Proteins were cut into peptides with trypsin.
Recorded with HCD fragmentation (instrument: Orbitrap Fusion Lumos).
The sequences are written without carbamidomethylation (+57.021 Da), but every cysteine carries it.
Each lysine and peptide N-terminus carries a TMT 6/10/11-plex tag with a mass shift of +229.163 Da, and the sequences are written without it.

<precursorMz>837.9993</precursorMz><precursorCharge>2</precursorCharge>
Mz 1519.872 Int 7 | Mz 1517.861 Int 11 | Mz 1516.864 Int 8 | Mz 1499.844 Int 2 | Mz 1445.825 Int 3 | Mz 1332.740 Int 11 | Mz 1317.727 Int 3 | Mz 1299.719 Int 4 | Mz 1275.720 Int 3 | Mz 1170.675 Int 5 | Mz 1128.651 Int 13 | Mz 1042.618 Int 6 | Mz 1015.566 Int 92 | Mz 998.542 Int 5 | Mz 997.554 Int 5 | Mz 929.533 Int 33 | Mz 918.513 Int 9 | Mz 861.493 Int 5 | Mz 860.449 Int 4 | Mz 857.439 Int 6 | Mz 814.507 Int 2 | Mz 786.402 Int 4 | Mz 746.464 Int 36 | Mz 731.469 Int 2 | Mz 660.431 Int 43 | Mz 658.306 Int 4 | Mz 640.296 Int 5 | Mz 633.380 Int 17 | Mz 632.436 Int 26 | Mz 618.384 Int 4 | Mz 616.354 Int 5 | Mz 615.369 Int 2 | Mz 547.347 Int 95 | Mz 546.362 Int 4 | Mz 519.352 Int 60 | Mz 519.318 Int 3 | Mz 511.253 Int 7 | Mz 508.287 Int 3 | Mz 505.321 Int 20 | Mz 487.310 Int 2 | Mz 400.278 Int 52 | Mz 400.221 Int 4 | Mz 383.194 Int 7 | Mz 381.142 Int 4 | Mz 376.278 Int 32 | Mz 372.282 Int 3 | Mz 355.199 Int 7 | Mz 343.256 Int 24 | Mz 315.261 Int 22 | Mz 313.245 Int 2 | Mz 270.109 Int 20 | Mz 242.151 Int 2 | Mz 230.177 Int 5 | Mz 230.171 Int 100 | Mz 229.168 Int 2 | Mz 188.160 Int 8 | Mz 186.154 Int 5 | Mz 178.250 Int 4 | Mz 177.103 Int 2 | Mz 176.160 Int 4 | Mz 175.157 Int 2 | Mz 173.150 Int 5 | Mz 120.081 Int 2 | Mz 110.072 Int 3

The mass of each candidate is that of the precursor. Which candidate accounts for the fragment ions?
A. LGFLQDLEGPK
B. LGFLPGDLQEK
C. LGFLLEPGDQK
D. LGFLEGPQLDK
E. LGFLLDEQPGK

Answer: B
b and y ions matched: 11 for A, 20 for B, 11 for C, 11 for D and 11 for E.

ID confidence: 0.99
Peak labels: imm. F = 120.081 | whole tag = 230.171 | internal-LQ = 242.151 | internal-PGD = 270.109 | a1 = 315.261 | b1 = 343.256 | a2 = 372.282 | y1 = 376.278 | internal-LPGD = 383.194 | b2 = 400.278 | y2-H2O = 487.310 | y2 = 505.321 | y7^2+ = 508.287 | internal-PGDLQ = 511.253 | a3 = 519.352 | b3 = 547.347 | y3-H2O = 615.369 | y3-NH3 = 616.354 | a4 = 632.436 | y3 = 633.380 | internal-PGDLQE = 640.296 | b4 = 660.431 | y4 = 746.464 | b6 = 814.507 | y5 = 861.493 | y6 = 918.513 | b7 = 929.533 | y7-H2O = 997.554 | y7-NH3 = 998.542 | y7 = 1015.566 | b8 = 1042.618 | y8 = 1128.651 | b9 = 1170.675 | y9 = 1275.720 | b10 = 1299.719 | y10 = 1332.740